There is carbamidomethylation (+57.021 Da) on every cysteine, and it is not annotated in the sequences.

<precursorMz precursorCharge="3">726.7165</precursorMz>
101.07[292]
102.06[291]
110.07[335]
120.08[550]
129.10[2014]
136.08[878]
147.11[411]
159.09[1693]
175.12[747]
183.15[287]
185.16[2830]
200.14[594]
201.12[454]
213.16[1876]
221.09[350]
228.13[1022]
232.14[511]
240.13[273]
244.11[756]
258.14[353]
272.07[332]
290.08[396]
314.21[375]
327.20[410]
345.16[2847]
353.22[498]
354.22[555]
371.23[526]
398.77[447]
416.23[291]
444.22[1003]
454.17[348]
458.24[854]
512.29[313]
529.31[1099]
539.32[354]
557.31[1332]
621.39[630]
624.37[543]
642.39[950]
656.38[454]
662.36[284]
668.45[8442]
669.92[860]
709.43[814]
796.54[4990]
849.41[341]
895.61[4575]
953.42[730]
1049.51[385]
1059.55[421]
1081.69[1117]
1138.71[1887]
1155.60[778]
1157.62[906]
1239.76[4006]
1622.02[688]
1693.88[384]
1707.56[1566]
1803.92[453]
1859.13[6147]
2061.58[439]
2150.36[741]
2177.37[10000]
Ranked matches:
#1 ENIQEVVGHITEGVCRPLK [0.55]
Peaks accounted for:
101.07 → Q immonium
102.06 → a1
110.07 → H immonium
129.10 → y1-H2O
147.11 → y1
1059.55 → y9
1155.60 → y10-NH3
1693.88 → y15
1803.92 → y16-H2O
Likely interfering peptide: LVTGWVKPIIIGR, charge 2, m/z 726.46; its peaks: y1 175.12, b2 213.16, y2 232.14, b3 314.21, b4 371.23, b5 557.31, b6 656.38, y6 668.45, y7 796.54, y8 895.61, y9 1081.69, y10 1138.71, y11 1239.76

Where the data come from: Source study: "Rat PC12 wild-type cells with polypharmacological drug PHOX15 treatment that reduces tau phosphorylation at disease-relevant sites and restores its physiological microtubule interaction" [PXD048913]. The sample material stems from Rattus norvegicus. The protease used was trypsin. What were the spectra measured on? Q Exactive.